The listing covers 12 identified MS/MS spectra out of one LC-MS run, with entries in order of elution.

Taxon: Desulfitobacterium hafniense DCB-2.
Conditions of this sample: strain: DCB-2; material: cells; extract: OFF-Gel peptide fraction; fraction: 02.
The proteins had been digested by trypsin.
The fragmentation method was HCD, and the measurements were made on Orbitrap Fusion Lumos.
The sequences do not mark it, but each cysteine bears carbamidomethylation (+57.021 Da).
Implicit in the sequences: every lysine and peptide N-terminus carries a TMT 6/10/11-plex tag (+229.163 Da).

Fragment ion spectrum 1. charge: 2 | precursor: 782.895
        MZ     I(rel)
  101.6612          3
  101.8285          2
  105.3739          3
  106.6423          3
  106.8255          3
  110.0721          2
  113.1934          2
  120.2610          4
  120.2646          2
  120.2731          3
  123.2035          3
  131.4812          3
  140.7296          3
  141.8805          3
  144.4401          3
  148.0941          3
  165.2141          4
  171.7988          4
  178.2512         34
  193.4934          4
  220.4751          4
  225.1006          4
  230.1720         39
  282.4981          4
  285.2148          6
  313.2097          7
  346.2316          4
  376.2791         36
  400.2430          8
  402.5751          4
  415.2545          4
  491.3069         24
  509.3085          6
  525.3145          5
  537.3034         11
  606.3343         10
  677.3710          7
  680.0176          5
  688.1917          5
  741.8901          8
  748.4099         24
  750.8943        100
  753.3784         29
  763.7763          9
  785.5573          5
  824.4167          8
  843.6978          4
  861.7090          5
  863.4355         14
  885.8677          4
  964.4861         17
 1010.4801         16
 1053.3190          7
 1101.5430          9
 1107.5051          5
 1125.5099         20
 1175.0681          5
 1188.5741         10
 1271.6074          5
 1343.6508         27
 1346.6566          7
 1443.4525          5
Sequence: M(ox)SHTDAADDK (confidence 0.99)
Ions assigned:
y1 +K 376.2791
y2 +D 491.3069
y3 +D 606.3343
y4 +A 677.3710
y5 +A 748.4099
y6 +D 863.4355
y7 +T 964.4861
y8 +H 1101.5430
y9 +S 1188.5741
b2-CH4SO 400.2430
b3-CH4SO 537.3034
b5-CH4SO 753.3784
b6-CH4SO 824.4167
b8-CH4SO 1010.4801
b9-CH4SO 1125.5099
precursor-CH4SO^2 750.8943
Imm-H 110.0721
tag ion 230.1720

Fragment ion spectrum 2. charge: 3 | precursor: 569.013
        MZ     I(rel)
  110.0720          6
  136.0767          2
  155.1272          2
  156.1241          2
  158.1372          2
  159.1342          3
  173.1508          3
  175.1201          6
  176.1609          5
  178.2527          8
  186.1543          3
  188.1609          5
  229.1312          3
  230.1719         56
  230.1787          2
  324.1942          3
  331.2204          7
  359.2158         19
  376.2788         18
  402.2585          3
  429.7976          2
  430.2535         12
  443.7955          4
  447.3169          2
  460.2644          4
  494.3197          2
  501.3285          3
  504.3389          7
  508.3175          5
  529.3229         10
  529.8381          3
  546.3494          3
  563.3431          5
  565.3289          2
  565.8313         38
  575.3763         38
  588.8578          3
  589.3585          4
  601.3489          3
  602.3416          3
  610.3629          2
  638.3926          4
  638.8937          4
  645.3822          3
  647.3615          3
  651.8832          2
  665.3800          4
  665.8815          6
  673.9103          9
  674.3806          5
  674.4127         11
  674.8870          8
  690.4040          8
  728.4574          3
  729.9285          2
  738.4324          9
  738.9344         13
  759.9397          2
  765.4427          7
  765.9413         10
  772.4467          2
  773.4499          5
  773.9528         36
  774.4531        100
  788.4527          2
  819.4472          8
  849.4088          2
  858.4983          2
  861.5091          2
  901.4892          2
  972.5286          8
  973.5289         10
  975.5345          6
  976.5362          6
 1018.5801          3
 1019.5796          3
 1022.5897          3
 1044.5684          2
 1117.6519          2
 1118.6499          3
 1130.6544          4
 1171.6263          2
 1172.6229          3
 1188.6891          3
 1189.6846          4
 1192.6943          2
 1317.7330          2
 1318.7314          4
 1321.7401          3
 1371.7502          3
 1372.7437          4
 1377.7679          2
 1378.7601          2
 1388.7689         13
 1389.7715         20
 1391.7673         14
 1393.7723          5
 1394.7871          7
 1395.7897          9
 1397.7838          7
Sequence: EAVKEDAQK (confidence 0.99)
Ions assigned:
y1 +K 376.2788
y2 +Q 504.3389
y3 +A 575.3763
y4 +D 690.4040
y5 +E 819.4472
y6^2 +K 588.8578
y7^2 +V 638.3926
y8^2 +A 673.9103
b1 +E 359.2158
b2 +A 430.2535
b3 +V 529.3229
b4^2 +K 443.7955
b5^2 +E 508.3175
b6 +D 1130.6544
b6^2 565.8313
b7^2 +A 601.3489
b8^2 +Q 665.3800
a1 331.2204
a2 402.2585
a3 501.3285
precursor-NH3^3 563.3431
KED internal 602.3416
tag ion 230.1719
y6^2 iso1 589.3585
y7^2 iso1 638.8937
b8^2 iso1 665.8815
y8^2 iso1 674.4127

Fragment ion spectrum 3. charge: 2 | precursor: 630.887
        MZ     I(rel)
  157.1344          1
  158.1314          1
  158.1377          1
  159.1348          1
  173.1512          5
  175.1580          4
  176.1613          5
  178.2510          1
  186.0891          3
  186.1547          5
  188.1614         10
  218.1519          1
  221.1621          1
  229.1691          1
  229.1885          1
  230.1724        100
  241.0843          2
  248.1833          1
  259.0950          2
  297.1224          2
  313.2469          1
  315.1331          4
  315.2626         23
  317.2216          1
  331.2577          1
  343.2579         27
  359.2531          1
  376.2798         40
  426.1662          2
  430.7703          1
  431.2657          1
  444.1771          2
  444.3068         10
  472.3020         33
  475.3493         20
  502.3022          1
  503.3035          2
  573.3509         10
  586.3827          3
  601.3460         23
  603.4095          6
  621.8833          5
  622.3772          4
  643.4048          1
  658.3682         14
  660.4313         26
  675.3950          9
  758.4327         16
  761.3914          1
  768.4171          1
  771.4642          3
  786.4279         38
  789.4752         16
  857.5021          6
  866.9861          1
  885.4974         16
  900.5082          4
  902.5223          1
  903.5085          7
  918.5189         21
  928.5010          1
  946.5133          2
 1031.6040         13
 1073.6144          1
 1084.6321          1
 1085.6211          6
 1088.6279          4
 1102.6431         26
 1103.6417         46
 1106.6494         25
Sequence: LEEGQVK (confidence 0.99)
Ions assigned:
y1 +K 376.2798
y2 +V 475.3493
y3 +Q 603.4095
y4 +G 660.4313
y5 +E 789.4752
y6 +E 918.5189
b1 +L 343.2579
b2 +E 472.3020
b3 +E 601.3460
b4 +G 658.3682
b5 +Q 786.4279
b6 +V 885.4974
y1-NH3 359.2531
y3-NH3 586.3827
y4-NH3 643.4048
y5-H2O 771.4642
y6-H2O 900.5082
b5-H2O 768.4171
a1 315.2626
a2 444.3068
a3 573.3509
a5 758.4327
a6 857.5021
precursor-H2O^2 621.8833
precursor-NH3^2 622.3772
GQ internal 186.0891
EE-H2O internal 241.0843
EE internal 259.0950
EGQ-H2O internal 297.1224
EGQ internal 315.1331
EEGQ internal 444.1771
tag ion 230.1724

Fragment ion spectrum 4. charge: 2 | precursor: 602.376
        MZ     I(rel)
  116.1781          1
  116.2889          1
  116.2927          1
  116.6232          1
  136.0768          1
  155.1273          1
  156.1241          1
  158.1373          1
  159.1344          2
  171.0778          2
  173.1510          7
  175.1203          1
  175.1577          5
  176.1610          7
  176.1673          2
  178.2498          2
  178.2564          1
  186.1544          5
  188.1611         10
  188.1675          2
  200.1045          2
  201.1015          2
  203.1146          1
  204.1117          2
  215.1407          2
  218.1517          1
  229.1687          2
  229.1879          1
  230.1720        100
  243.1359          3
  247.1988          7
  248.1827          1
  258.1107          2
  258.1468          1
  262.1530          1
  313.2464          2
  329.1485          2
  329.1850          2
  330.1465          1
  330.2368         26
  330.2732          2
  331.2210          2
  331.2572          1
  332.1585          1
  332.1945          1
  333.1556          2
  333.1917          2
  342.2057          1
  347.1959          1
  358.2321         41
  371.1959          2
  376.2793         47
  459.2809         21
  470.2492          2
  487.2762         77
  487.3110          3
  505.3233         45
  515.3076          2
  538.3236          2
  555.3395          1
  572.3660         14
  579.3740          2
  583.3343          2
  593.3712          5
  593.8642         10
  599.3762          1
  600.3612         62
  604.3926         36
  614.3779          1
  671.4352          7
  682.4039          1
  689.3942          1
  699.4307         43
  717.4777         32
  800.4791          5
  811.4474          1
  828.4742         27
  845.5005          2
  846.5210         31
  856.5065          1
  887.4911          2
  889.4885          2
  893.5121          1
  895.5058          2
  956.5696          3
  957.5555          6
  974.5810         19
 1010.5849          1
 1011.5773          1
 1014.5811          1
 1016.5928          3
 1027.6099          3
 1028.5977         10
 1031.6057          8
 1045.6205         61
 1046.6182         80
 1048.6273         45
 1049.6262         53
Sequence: GAELVEK (confidence 0.99)
Ions assigned:
y1 +K 376.2793
y2 +E 505.3233
y3 +V 604.3926
y4 +L 717.4777
y5 +E 846.5210
y6^2 +A 459.2809
b2 +GA 358.2321
b3 +E 487.2762
b4 +L 600.3612
b5 +V 699.4307
b6 +E 828.4742
y2-H2O 487.3110
a2 330.2368
a4 572.3660
a5 671.4352
a6 800.4791
precursor-H2O^2 593.3712
precursor-NH3^2 593.8642
EL-CO internal 215.1407
EL internal 243.1359
ELV internal 342.2057
tag ion 230.1720

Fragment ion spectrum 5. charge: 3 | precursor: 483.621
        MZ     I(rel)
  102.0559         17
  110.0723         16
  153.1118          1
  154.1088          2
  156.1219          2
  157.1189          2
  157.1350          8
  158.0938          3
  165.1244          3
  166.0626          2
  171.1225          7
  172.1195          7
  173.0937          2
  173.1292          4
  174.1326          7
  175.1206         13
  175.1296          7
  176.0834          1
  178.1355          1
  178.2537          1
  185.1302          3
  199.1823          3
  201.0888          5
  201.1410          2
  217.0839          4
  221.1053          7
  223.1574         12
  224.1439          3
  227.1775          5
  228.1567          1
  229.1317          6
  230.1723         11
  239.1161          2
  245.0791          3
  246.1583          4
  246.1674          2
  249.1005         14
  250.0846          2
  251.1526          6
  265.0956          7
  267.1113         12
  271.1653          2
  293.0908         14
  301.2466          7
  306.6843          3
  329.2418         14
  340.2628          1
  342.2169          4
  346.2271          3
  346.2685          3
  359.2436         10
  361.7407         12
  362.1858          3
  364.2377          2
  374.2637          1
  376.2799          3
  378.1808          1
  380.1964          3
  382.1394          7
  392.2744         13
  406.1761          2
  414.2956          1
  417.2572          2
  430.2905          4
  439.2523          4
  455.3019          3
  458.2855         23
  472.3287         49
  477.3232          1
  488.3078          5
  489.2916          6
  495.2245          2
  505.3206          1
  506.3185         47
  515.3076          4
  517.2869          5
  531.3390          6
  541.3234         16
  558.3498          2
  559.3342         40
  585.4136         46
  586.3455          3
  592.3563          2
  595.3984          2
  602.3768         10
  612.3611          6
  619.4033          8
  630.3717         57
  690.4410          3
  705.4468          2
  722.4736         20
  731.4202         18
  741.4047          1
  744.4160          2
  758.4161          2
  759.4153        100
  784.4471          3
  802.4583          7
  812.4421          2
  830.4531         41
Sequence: AITDNLSEK (confidence 0.90)
Ions assigned:
y1 +K 376.2799
y2 +E 505.3206
y3 +S 592.3563
y4 +L 705.4468
b2 +AI 414.2956
b4 +TD 630.3717
b5 +N 744.4160
y5-NH3 802.4583
b4-H2O 612.3611
a4 602.3768
Imm-E 102.0559
tag ion 230.1723

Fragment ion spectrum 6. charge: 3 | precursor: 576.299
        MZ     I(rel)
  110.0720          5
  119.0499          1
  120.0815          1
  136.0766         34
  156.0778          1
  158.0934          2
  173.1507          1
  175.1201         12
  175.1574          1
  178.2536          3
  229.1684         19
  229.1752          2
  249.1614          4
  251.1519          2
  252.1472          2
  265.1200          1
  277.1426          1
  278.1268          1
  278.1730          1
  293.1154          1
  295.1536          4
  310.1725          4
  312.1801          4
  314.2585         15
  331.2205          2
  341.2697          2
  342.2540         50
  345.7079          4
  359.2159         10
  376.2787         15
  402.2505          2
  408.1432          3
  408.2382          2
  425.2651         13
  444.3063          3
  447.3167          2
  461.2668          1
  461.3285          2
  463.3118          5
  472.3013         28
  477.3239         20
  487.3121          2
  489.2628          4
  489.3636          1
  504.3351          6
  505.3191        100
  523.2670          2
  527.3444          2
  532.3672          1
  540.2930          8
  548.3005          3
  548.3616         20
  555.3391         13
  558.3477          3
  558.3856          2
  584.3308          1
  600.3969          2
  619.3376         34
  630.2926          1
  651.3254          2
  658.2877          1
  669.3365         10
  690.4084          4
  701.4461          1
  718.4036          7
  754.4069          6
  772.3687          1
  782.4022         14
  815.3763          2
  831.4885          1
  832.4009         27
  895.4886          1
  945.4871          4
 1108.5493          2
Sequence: ELM(ox)YIYEDLHR (confidence 0.99)
Ions assigned:
y1 +R 175.1201
y2 +H 312.1801
y3 +L 425.2651
y4 +D 540.2930
y5 +E 669.3365
y6 +Y 832.4009
y7 +I 945.4871
y8 +Y 1108.5493
b1 +E 359.2159
b2 +L 472.3013
b3 +M(ox) 619.3376
b4 +Y 782.4022
b5 +I 895.4886
y1-NH3 158.0934
y2-NH3 295.1536
y3-NH3 408.2382
y4-NH3 523.2670
y5-H2O 651.3254
y6-NH3 815.3763
b3-CH4SO 555.3391
b4-CH4SO 718.4036
b5-CH4SO 831.4885
a1 331.2205
a2 444.3063
a4 754.4069
YED internal 408.1432
Imm-H 110.0720
Imm-Y 136.0766

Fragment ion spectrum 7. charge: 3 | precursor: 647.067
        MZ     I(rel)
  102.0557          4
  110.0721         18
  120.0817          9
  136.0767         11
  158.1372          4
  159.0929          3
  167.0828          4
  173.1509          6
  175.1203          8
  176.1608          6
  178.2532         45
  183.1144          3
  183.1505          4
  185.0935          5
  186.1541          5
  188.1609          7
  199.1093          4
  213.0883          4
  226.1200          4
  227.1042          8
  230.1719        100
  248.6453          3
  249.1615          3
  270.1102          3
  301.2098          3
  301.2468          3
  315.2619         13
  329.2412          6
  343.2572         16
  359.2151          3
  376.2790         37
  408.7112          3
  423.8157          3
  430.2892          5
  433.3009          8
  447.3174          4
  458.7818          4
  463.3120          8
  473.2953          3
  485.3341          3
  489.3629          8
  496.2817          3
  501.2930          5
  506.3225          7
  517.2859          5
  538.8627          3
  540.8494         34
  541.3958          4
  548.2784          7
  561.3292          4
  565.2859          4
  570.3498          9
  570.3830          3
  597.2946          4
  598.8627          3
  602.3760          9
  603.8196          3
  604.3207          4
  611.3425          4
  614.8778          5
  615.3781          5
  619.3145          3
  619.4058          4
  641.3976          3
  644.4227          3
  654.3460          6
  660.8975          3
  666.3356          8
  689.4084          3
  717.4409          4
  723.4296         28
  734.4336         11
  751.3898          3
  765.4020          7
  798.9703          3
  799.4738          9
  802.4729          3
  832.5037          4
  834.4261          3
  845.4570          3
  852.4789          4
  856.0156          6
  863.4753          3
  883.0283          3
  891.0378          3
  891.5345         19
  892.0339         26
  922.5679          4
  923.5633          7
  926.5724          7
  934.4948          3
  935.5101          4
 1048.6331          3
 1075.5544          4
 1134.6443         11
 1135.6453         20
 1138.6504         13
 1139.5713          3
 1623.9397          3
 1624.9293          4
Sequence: LYLDETELKK (confidence 0.95)
Ions assigned:
y1 +K 376.2790
y3^2 +LK 423.8157
y5^2 +TE 538.8627
y7^2 +DE 660.8975
y8^2 +L 717.4409
y9^2 +Y 798.9703
b1 +L 343.2572
b2 +Y 506.3225
b3 +L 619.4058
b4 +D 734.4336
b5 +E 863.4753
b7-H2O 1075.5544
a1 315.2619
precursor-NH3^3 641.3976
Imm-E 102.0557
Imm-Y 136.0767
tag ion 230.1719

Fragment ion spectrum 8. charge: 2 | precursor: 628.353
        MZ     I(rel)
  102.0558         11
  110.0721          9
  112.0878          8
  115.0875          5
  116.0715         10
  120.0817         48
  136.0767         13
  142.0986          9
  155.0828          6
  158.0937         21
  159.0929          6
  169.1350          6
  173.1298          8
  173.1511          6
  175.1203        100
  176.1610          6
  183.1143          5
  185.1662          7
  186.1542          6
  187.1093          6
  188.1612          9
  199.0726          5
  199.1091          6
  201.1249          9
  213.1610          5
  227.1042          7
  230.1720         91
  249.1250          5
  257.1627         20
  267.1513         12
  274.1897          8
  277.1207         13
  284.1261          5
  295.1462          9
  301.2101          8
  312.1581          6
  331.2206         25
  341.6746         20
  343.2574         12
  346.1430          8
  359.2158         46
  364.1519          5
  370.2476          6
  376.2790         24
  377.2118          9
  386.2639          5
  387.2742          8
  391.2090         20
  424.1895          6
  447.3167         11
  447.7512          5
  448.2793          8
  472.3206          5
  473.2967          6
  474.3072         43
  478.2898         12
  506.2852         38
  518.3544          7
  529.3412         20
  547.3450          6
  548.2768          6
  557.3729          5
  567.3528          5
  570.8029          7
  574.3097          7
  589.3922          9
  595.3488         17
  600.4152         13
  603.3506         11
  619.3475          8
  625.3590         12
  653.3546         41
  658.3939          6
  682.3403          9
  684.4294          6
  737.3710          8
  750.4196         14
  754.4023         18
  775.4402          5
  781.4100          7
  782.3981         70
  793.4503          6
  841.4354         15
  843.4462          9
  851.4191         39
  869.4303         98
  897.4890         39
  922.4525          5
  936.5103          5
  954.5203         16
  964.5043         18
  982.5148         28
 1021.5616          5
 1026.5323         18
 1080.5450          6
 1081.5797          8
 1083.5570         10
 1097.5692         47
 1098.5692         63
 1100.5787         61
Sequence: EFFESLVR (confidence 0.99)
Ions assigned:
y1 +R 175.1203
y2 +V 274.1897
y3 +L 387.2742
y4 +S 474.3072
y5 +E 603.3506
y6 +F 750.4196
y7 +F 897.4890
b1 +E 359.2158
b2 +F 506.2852
b3 +F 653.3546
b4 +E 782.3981
b5 +S 869.4303
b6 +L 982.5148
b7 +V 1081.5797
y1-NH3 158.0937
y2-NH3 257.1627
y3-NH3 370.2476
b5-H2O 851.4191
b6-H2O 964.5043
a1 331.2206
a2 478.2898
a3 625.3590
a4 754.4023
a5 841.4354
a6 954.5203
precursor-H2O^2 619.3475
SL-CO internal 173.1298
SL-H2O internal 183.1143
LV-CO internal 185.1662
SL internal 201.1249
LV internal 213.1610
FE-CO internal 249.1250
FF-CO internal 267.1513
FE internal 277.1207
FF internal 295.1462
FES-H2O internal 346.1430
FES internal 364.1519
FFE internal 424.1895
Imm-E 102.0558
Imm-R-NH3 112.0878
Imm-F 120.0817
tag ion 230.1720

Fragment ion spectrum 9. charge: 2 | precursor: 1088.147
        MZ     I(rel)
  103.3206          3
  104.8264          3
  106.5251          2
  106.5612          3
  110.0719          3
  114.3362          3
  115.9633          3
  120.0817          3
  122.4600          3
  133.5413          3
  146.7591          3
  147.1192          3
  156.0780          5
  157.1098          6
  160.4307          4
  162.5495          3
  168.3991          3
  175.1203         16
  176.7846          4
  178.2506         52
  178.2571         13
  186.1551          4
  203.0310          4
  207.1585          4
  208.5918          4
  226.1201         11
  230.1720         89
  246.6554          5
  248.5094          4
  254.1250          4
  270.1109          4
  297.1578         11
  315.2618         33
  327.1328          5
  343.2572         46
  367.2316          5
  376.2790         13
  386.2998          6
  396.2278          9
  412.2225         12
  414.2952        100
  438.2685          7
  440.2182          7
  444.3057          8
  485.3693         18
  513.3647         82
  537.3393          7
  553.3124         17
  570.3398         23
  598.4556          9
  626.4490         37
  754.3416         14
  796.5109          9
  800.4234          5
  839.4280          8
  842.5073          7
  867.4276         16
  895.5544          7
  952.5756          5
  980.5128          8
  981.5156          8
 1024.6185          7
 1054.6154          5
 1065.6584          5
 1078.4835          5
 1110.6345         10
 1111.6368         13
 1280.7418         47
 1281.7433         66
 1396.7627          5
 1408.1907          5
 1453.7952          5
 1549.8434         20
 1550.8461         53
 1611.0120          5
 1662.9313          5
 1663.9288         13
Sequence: IAVLPGDGIGQEIIPQAVR (confidence 0.99)
Ions assigned:
y1 +R 175.1203
y5 570.3398
y7 +II 796.5109
y10 +GQE 1110.6345
y12 +GI 1280.7418
y15 +PGD 1549.8434
y16 +L 1662.9313
b1 +I 343.2572
b2 +A 414.2952
b3 +V 513.3647
b4 +L 626.4490
b7 +PGD 895.5544
b8 +G 952.5756
b9 +I 1065.6584
y1-H2O 157.1098
y5-NH3 553.3124
a1 315.2618
a2 386.2998
a3 485.3693
a4 598.4556
PQ internal 226.1201
PGD internal 270.1109
PQA internal 297.1578
PGDG internal 327.1328
PQAV internal 396.2278
PGDGI internal 440.2182
tag ion 230.1720
y10 iso1 1111.6368
y12 iso1 1281.7433

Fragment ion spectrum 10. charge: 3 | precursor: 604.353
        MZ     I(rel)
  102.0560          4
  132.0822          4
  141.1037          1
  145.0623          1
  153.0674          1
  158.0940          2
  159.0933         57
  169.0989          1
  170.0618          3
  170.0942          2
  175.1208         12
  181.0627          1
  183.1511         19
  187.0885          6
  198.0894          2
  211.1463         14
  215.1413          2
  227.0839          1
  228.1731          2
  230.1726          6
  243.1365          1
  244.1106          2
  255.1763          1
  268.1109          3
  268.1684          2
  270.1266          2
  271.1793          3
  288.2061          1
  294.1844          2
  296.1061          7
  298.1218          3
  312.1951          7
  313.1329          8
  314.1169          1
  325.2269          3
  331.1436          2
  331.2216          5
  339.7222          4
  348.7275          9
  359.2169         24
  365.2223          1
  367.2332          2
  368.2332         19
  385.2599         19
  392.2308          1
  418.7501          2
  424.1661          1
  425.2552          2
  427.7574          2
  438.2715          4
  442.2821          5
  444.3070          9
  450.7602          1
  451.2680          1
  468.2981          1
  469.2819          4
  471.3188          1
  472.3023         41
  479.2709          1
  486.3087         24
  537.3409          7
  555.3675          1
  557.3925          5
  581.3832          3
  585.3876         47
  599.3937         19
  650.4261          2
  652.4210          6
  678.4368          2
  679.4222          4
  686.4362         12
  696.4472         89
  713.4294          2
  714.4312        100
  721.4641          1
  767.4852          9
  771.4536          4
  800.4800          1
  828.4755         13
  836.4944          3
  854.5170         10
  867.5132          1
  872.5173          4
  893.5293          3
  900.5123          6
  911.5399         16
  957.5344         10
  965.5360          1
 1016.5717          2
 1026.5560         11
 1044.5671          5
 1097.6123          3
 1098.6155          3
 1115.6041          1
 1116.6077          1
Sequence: EILEWGSAPLTPLR (confidence 0.99)
Ions assigned:
y1 +R 175.1208
y2 +L 288.2061
y3 +P 385.2599
y4 +T 486.3087
y5 +L 599.3937
y6 +P 696.4472
y6^2 348.7275
y7 +A 767.4852
y8 +S 854.5170
y9 +G 911.5399
y10 +W 1097.6123
b1 +E 359.2169
b2 +I 472.3023
b3 +L 585.3876
b4 +E 714.4312
b5 +W 900.5123
b6 +G 957.5344
b7 +S 1044.5671
b8 +A 1115.6041
y1-NH3 158.0940
y2-NH3 271.1793
y3-NH3 368.2332
y4-H2O 468.2981
y4-NH3 469.2819
y5-H2O 581.3832
y6-H2O 678.4368
y6-NH3 679.4222
y6-H2O^2 339.7222
y9-H2O 893.5293
b7-H2O 1026.5560
a1 331.2216
a2 444.3070
a3 557.3925
a4 686.4362
a5 872.5173
a7 1016.5717
AP-CO internal 141.1037
GS internal 145.0623
AP internal 169.0989
PL-CO internal 183.1511
PL internal 211.1463
LT internal 215.1413
LE internal 243.1365
WG internal 244.1106
PLT-H2O internal 294.1844
PLT internal 312.1951
WGS-H2O internal 313.1329
WGS internal 331.1436
Imm-E 102.0560
Imm-W 159.0933
tag ion 230.1726
y10 iso1 1098.6155
b8 iso1 1116.6077

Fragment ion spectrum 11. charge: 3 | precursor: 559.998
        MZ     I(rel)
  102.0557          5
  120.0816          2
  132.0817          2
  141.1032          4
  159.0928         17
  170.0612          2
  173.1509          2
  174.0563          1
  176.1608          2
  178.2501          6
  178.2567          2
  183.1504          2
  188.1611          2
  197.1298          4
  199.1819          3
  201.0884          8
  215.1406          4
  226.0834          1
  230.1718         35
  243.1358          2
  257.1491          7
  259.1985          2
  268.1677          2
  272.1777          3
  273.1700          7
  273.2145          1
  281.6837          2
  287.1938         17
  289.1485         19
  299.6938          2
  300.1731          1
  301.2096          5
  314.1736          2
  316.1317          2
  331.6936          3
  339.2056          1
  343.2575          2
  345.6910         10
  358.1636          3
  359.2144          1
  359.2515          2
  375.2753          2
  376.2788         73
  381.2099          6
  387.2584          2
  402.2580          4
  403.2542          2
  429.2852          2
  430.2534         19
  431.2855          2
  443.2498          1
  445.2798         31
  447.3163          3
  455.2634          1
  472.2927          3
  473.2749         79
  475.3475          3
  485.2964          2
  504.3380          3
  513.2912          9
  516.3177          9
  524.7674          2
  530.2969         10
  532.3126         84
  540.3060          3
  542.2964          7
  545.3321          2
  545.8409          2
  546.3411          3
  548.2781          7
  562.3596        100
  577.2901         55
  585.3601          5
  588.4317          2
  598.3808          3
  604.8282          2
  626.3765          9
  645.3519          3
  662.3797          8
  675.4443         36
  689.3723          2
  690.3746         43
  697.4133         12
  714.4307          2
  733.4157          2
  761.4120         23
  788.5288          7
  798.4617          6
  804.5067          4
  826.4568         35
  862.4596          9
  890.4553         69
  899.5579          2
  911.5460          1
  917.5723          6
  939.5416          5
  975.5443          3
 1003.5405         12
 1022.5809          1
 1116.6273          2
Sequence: AEM(ox)LAEILWK (confidence 0.99)
Ions assigned:
y1 +K 376.2788
y2 +W 562.3596
y2^2 281.6837
y3 +L 675.4443
y4 +I 788.5288
y5 +E 917.5723
b1 +A 301.2096
b2 +E 430.2534
b3 +M(ox) 577.2901
b4 +L 690.3746
b5 +A 761.4120
b6 +E 890.4553
b7 +I 1003.5405
b8 +L 1116.6273
y1-NH3 359.2515
y2-NH3 545.3321
y2-NH3^2 273.1700
y5-H2O 899.5579
b3-CH4SO 513.2912
b4-CH4SO 626.3765
b5-CH4SO 697.4133
b6-CH4SO 826.4568
b7-CH4SO 939.5416
a1 273.2145
a2 402.2580
a4 662.3797
a5 733.4157
a6 862.4596
a7 975.5443
AE internal 201.0884
EI-CO internal 215.1406
EI internal 243.1358
LW-CO internal 272.1777
LW internal 300.1731
LAE internal 314.1736
Imm-E 102.0557
Imm-W 159.0928
tag ion 230.1718

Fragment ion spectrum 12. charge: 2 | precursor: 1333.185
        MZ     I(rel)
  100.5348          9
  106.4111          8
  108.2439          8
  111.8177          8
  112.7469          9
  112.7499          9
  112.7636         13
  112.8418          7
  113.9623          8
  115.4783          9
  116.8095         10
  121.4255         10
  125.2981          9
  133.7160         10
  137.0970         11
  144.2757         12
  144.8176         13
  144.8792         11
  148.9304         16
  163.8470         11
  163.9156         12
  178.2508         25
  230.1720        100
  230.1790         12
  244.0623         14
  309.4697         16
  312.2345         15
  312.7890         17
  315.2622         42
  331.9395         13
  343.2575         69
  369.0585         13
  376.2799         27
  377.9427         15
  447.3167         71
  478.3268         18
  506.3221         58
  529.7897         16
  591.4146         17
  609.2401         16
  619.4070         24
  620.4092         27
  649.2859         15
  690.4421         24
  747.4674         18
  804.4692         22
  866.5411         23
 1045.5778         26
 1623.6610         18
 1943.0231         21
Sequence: LYLAGFGCGGPSFGM(ox)TLEDAK (confidence 0.90)
Ions assigned:
y1 +K 376.2799
y2 +A 447.3167
y5 +LED 804.4692
b1 +L 343.2575
b2 +Y 506.3221
b3 +L 619.4070
b4 +A 690.4421
b5 +G 747.4674
y8-CH4SO 1045.5778
a1 315.2622
a2 478.3268
a3 591.4146
tag ion 230.1720